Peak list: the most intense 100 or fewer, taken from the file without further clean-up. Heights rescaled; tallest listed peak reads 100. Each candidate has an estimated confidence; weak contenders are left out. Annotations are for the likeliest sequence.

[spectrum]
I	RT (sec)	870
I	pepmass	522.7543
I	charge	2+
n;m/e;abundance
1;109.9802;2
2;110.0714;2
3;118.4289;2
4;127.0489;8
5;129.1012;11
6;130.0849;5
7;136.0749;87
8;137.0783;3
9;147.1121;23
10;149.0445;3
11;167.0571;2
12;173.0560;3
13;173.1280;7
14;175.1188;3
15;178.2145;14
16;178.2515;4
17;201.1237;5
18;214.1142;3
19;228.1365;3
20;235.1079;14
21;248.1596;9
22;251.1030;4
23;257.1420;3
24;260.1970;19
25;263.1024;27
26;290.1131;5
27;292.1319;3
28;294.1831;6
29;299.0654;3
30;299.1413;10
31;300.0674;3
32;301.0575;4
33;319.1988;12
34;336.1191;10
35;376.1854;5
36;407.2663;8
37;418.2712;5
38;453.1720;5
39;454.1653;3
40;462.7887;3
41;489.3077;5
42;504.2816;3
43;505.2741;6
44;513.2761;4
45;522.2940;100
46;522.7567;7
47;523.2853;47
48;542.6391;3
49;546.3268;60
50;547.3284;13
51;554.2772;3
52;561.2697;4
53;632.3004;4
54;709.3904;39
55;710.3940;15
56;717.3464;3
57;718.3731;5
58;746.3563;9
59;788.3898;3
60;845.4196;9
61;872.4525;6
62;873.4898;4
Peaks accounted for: 147.1121 y1 +K; 248.1596 y2 +T; 319.1988 y3 +A; 418.2712 y4 +V; 489.3077 y5 +A; 546.3268 y6 +G; 709.3904 y7 +Y; 872.4525 y8 +Y; 173.0560 b2 +GD; 336.1191 b3 +Y; 129.1012 y1-H2O; 130.0849 y1-NH3; 522.7567 prec^2; 228.1365 internal GAV; 292.1319 internal YGA; 136.0749 Imm-Y; 137.0783 Imm-Y+i; 547.3284 y6+i; 710.3940 y7+i
Best candidate: GDYYGAVATK
Conf.: 99%
Mods: none | Chemical formula: C47H69N11O16 | Calculated monoisotopic mass: 1043.4924 Da | Precursor error: +1.6 ppm | Explained intensity: 46% | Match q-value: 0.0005

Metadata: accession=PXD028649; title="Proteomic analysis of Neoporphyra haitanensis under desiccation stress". Sample: Pyropia haitanensis. Sample details: material: thalli; treatment: desiccation to 5% relative water content. Digested with trypsin. The spectra come from Orbitrap Fusion Lumos, and fragmentation was by HCD.